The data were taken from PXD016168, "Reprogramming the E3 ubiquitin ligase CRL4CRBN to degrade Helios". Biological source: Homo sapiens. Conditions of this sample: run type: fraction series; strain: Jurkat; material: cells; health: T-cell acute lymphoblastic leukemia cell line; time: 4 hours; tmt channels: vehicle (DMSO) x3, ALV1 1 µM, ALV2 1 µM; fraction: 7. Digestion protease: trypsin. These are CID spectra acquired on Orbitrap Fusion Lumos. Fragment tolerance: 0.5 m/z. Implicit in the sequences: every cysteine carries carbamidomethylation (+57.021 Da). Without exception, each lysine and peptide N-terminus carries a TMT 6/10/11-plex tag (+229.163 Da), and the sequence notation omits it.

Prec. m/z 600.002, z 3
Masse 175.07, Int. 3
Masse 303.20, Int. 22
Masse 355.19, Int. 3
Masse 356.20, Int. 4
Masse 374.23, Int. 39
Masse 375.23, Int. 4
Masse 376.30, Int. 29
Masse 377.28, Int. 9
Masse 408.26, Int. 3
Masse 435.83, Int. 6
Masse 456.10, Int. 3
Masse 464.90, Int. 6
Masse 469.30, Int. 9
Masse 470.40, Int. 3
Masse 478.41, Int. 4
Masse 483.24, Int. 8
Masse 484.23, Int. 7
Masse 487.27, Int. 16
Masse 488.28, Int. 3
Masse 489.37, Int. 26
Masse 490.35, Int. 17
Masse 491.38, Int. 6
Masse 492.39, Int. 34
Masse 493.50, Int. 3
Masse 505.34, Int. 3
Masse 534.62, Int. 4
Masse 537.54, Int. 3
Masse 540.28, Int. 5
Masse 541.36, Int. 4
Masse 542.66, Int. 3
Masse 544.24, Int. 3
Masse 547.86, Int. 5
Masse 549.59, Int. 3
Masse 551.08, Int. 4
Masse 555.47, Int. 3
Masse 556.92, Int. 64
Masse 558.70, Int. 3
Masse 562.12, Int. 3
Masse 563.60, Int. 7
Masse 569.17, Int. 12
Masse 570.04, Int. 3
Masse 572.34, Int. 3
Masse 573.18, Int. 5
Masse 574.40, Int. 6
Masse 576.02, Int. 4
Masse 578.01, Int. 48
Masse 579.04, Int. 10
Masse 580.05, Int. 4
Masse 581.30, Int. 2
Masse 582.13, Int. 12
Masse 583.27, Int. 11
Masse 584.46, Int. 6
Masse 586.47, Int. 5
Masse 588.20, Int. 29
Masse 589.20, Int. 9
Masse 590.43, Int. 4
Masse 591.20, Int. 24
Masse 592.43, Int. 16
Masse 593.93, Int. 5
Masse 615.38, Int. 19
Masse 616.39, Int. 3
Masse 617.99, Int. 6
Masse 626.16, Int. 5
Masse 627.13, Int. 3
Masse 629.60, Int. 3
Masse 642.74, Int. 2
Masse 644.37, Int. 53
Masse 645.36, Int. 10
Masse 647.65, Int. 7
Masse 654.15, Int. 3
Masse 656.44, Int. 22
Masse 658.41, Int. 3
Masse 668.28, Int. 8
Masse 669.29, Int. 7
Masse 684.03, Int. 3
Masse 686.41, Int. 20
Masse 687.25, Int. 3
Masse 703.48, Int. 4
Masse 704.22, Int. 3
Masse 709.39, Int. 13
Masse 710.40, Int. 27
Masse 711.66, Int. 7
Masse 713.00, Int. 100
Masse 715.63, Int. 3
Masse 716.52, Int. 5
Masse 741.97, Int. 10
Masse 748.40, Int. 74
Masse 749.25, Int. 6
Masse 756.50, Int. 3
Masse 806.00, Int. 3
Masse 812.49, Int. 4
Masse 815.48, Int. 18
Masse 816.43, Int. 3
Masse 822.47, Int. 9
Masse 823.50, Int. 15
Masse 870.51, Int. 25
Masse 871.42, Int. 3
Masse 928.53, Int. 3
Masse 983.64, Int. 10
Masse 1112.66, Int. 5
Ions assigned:
b11++ 713.00
b12++ 748.40
b8++ 556.92
b4+ 644.37
y10++ 578.01
y3+ 374.23
b7++ 492.39
b6+ 870.51
b10++ 656.44
y2+ 303.20
y6+ 686.41
y5+ 615.38
y7+ 815.48
y4+ 487.27
b4+ isotope 645.36
b7+ 983.64
y4-H2O+ 469.30
b7-H2O++ 483.24
y8++ 464.90
b8+ 1112.66
y3-H2O+ 356.20
y3+ isotope 375.23
b13++ 812.49
y4-H2O+ isotope 470.40
y1+ 175.07
b6+ isotope 871.42
y8+ 928.53
y4+ isotope 488.28
y7++ 408.26
y6+ isotope 687.25
y7+ isotope 816.43
Assignment: AETLPEIEAQLAQR (0.99)
PTMs: only the fixed ones
Molecular formula: C75[13C]4H133N20[15N]O26
Matched intensity: 56%
Backbone bonds with an ion: 9 of 13
Protein: Liprin-alpha-3 (PPFIA3, O75145)
Observed mass: 1796.984 Da
Order taken from the database: A1-L4, P5-E6